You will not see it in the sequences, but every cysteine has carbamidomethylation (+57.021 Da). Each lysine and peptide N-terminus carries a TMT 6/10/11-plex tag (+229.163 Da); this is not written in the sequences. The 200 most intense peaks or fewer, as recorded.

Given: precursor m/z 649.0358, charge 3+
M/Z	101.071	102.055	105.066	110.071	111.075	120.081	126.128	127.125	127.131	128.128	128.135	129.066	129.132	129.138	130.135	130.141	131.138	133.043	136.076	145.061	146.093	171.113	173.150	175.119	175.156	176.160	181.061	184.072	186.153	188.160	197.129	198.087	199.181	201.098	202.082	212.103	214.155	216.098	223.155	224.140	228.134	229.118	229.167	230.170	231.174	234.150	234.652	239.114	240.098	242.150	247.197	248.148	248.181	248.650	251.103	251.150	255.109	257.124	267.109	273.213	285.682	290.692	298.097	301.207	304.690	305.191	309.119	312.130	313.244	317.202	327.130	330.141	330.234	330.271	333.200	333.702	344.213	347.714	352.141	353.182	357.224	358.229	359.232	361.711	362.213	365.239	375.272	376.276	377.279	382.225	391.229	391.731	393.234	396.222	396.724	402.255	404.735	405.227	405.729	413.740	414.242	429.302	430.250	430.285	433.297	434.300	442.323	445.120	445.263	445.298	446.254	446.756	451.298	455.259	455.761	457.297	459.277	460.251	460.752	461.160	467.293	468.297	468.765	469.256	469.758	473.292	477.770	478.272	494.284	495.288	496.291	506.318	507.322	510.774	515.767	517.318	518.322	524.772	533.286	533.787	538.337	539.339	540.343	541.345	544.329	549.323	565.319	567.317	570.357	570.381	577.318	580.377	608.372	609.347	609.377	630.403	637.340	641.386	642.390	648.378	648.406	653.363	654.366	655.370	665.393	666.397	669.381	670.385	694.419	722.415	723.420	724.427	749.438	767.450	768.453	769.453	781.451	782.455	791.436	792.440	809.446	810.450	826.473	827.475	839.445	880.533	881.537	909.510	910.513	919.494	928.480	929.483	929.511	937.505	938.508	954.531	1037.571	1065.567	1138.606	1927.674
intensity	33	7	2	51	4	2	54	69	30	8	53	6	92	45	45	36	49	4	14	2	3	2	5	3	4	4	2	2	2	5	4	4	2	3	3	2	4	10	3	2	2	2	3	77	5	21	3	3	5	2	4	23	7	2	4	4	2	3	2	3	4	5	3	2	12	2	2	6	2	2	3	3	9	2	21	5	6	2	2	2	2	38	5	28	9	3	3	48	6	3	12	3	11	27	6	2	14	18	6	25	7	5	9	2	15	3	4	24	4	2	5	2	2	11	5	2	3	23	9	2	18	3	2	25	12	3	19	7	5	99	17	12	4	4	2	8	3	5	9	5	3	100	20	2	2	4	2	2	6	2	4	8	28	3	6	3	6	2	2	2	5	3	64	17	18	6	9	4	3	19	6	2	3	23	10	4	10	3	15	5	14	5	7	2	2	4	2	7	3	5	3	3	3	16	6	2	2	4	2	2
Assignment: QHLGGSQQLLN[+0.9840]YK
P(correct): 99%
Other candidates: none found
Explained intensity: 77%
Organism: Homo sapiens
Explained peaks: Imm-Q (101.071), Imm-H (110.071), Imm-H isotope (111.075), tag reporter (126.128), tag reporter (127.125), tag reporter (127.131), tag reporter (128.128), tag reporter (128.135), tag reporter (129.132), tag reporter (129.138), tag reporter (130.135), tag reporter (130.141), tag reporter (131.138), Imm-Y (136.076), internal GS (145.061), internal LG (171.113), internal GGS-H2O (184.072), internal SQ-H2O (198.087), internal GGS (202.082), internal QL-CO (214.155), internal SQ (216.098), internal HL-CO (223.155), internal LGG (228.134), internal LN[+0.9840] (229.118), intact tag (230.170), intact tag isotope (231.174), internal QL (242.150), b_2^2 (248.148), b_2^2 isotope (248.650), internal HL (251.150), internal QQ (257.124), b_3^2 (304.690), b_3^2 isotope (305.191), internal GGSQ (330.141), a_1 (330.234), b_4^2 (333.200), b_4^2 isotope (333.702), b_1 (358.229), b_1 isotope (359.232), b_5^2 (361.711), b_5^2 isotope (362.213), y_1 (376.276), y_1 isotope (377.279), b_6-H2O^2 (396.222), b_6-H2O^2 isotope (396.724), b_6^2 (405.227), b_6^2 isotope (405.729), b_7-H2O^2 (460.251), b_7-H2O^2 isotope (460.752), a_2 (467.293), a_2 isotope (468.297), b_7^2 (469.256), b_7^2 isotope (469.758), b_2 (495.288), b_2 isotope (496.291), b_8-NH3^2 (524.772), b_8^2 (533.286), b_8^2 isotope (533.787), y_2 (539.339), y_2 isotope (540.343), y_2 2nd isotope (541.345), a_3 (580.377), b_3 (608.372), b_3 isotope (609.377), y_3-NH3 (637.340), y_3 (654.366), y_3 isotope (655.370), b_4 (665.393), b_4 isotope (666.397), a_5 (694.419), b_5 (722.415), b_5 isotope (723.420), b_5 2nd isotope (724.427), y_4-H2O (749.438), y_4 (767.450), y_4 isotope (768.453), y_4 2nd isotope (769.453), a_6 (781.451), a_6 isotope (782.455), b_6-H2O (791.436), b_6-H2O isotope (792.440), b_6 (809.446), b_6 isotope (810.450), y_5 (880.533), y_5 isotope (881.537), a_7 (909.510), a_7 isotope (910.513), b_7-H2O (919.494), b_7 (937.505), b_7 isotope (938.508), a_8 (1037.571), b_8 (1065.567)

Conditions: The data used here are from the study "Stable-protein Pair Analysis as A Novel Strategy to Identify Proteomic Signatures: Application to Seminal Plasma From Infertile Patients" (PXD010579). The sample is from Homo sapiens. Digestion protease: trypsin. Fragmentation by HCD; spectra measured on LTQ Orbitrap Velos.